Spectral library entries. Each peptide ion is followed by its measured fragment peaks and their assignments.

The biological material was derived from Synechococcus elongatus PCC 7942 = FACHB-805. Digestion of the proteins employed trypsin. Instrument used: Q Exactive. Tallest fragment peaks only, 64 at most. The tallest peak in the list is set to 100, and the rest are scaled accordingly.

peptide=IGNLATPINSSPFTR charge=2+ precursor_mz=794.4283
136.075 2
157.133 3 int LA-CO
171.113 10 b2
172.071 11 int GN
173.092 3 int AT
175.119 11 y1
183.113 2
183.149 5 int PI-CO
185.128 5 int LA
197.128 3
200.139 10 int NL-CO
211.144 4 int PI
228.134 8 int NL
237.123 3
240.134 7
257.161 7 a3
259.140 2 y2-NH3
268.165 3
285.155 61 b3
299.171 3 int NLA
311.171 14
325.187 5 int PIN
328.198 3
339.166 9
341.181 3
353.218 5
356.192 11 int GNLA
368.192 3
370.245 11 a4
394.208 3
398.240 5 b4
412.218 5 int PINS
422.203 7
424.255 6
439.229 4
440.212 4
441.282 2 a5
452.250 3 b5-NH3
457.240 3
469.277 3 b5
481.277 2
503.261 7 y4-NH3
507.292 4
509.769 3 y9^2
520.288 10 y4
525.302 3
535.287 4
552.314 3 b6-H2O
570.323 3 b6
607.319 6 y5
694.351 7 y6
791.364 2 y7-NH3
808.394 14 y7
921.477 5 y8
1000.521 3 y9-H2O
1001.506 5 y9-NH3
1018.530 100 y9
1075.552 13
1101.576 2 y10-H2O
1119.578 32 y10
1146.595 2
1172.603 6 y11-H2O
1190.616 31 y11
1303.698 3 y12
Estimated confidence: secure